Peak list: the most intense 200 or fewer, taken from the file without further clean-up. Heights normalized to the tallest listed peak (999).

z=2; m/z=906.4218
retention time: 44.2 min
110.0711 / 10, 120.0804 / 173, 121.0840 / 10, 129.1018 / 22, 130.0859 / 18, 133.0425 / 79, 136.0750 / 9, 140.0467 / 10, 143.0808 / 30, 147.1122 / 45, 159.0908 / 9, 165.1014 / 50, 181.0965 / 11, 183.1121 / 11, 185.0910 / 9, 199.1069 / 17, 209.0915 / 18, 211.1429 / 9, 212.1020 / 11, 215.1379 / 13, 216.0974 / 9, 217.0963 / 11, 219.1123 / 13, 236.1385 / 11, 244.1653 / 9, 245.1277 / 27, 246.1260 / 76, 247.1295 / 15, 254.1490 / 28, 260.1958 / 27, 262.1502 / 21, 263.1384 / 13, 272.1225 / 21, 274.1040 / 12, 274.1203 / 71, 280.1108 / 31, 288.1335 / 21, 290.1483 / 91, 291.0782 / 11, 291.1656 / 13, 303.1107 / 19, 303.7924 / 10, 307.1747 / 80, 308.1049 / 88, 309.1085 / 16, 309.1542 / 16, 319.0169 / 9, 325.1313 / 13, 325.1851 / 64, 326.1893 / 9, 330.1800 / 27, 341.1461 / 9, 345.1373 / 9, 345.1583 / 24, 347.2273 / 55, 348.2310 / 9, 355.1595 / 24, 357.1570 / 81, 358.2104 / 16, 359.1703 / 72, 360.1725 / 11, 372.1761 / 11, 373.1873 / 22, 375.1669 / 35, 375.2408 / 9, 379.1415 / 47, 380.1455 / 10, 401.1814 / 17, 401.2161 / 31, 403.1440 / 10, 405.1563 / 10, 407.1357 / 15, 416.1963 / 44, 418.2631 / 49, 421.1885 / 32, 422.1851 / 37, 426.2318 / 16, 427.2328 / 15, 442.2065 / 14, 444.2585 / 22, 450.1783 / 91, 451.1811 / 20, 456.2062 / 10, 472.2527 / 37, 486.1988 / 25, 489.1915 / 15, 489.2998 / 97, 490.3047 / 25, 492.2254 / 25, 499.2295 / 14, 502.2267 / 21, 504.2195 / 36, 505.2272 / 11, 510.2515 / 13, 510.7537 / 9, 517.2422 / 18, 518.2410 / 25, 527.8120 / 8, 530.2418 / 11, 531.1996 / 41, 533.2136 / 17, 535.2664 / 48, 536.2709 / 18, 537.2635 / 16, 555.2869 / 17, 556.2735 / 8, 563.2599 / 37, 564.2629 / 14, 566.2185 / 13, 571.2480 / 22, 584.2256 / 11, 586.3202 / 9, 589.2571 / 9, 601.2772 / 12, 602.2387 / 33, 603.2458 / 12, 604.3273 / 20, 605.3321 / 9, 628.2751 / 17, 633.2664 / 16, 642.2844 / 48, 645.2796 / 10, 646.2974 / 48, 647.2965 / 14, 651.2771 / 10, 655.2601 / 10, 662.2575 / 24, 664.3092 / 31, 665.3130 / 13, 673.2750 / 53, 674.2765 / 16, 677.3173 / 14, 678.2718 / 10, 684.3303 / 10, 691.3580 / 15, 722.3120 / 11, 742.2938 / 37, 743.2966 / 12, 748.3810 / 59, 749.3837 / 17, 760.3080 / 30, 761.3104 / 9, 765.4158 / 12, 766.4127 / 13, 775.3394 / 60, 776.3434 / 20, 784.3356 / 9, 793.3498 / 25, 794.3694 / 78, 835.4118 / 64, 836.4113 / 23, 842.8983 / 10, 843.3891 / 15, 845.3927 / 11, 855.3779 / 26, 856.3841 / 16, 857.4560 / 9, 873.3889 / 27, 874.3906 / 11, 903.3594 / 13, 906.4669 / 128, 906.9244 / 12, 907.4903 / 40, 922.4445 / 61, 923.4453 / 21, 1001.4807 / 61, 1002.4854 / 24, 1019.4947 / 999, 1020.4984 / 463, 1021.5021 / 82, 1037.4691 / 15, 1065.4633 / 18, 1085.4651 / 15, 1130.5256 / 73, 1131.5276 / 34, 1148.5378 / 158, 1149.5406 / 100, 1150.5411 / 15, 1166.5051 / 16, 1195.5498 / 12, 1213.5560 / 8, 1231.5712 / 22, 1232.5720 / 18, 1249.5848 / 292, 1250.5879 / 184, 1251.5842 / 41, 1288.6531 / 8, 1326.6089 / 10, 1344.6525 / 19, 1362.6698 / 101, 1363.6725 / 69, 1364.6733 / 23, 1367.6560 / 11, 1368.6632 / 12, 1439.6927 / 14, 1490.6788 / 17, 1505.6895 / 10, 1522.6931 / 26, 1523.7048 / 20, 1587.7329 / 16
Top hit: AAFC[Carbamidomethyl]LTEPSSGSDAASIK [probable, 90%]
Mods: carbamidomethylation on C4 | Calculated monoisotopic mass: 1810.8407 Da | Matched intensity: 68% | Bonds covered: 16 of 17 | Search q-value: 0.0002 | Termini: one end was not made by the enzyme | Order not fixed by the main ion series: none
Fragment matches:
| m/z | ion |
|---|---|
| 120.0804 | Imm-F |
| 121.0840 | Imm-F iso1 |
| 129.1018 | y1-H2O |
| 130.0859 | y1-NH3 |
| 133.0425 | Imm-C(cam) |
| 143.0808 | b2 |
| 147.1122 | y1 |
| 185.0910 | PS internal |
| 215.1379 | LT internal |
| 219.1123 | AF internal |
| 246.1260 | C[Carbamidomethyl]L-CO internal |
| 247.1295 | C[Carbamidomethyl]L-CO internal iso1 |
| 260.1958 | y2 |
| 262.1502 | a3 |
| 272.1225 | PSS internal |
| 274.1040 | SDA internal |
| 274.1203 | C[Carbamidomethyl]L internal |
| 280.1108 | FC[Carbamidomethyl]-CO internal |
| 290.1483 | b3 |
| 308.1049 | FC[Carbamidomethyl] internal |
| 309.1085 | FC[Carbamidomethyl] internal iso1 |
| 345.1373 | SDAA internal |
| 347.2273 | y3 |
| 348.2310 | y3 iso1 |
| 357.1570 | C[Carbamidomethyl]LT-H2O internal |
| 375.1669 | C[Carbamidomethyl]LT internal |
| 379.1415 | AFC[Carbamidomethyl] internal |
| 380.1455 | AFC[Carbamidomethyl] internal iso1 |
| 418.2631 | y4 |
| 421.1885 | FC[Carbamidomethyl]L internal |
| 422.1851 | a4 |
| 450.1783 | b4 |
| 451.1811 | b4 iso1 |
| 489.2998 | y5 |
| 490.3047 | y5 iso1 |
| 492.2254 | AFC[Carbamidomethyl]L internal |
| 510.2515 | y11^2 |
| 510.7537 | y11^2 iso1 |
| 531.1996 | PSSGSD internal |
| 535.2664 | a5 |
| 536.2709 | a5 iso1 |
| 563.2599 | b5 |
| 564.2629 | b5 iso1 |
| 586.3202 | y6-H2O |
| 604.3273 | y6 |
| 605.3321 | y6 iso1 |
| 646.2974 | b6-H2O |
| 647.2965 | b6-H2O iso1 |
| 664.3092 | b6 |
| 665.3130 | b6 iso1 |
| 691.3580 | y7 |
| 748.3810 | y8 |
| 749.3837 | y8 iso1 |
| 775.3394 | b7-H2O |
| 776.3434 | b7-H2O iso1 |
| 793.3498 | b7 |
| 835.4118 | y9 |
| 836.4113 | y9 iso1 |
| 922.4445 | y10 |
| 923.4453 | y10 iso1 |
| 1001.4807 | y11-H2O |
| 1002.4854 | y11-H2O iso1 |
| 1019.4947 | y11 |
| 1020.4984 | y11 iso1 |
| 1021.5021 | y11 iso2 |
| 1130.5256 | y12-H2O |
| 1131.5276 | y12-H2O iso1 |
| 1148.5378 | y12 |
| 1149.5406 | y12 iso1 |
| 1150.5411 | y12 iso2 |
| 1231.5712 | y13-H2O |
| 1232.5720 | y13-H2O iso1 |
| 1249.5848 | y13 |
| 1250.5879 | y13 iso1 |
| 1251.5842 | y13 iso2 |
| 1344.6525 | y14-H2O |
| 1362.6698 | y14 |
| 1363.6725 | y14 iso1 |
| 1364.6733 | y14 iso2 |
| 1522.6931 | y15 |
| 1523.7048 | y15 iso1 |

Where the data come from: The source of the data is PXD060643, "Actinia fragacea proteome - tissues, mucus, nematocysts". Taxonomy: Actinia fragacea. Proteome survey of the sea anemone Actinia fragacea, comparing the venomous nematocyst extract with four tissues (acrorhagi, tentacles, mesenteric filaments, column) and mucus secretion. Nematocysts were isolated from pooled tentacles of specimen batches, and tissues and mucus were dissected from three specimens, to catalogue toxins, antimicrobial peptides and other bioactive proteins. Experimental condition: extract: SDT buffer protein extract, trypsin digest. The peptides result from digestion with trypsin. Mass spectrometer: Q Exactive HF.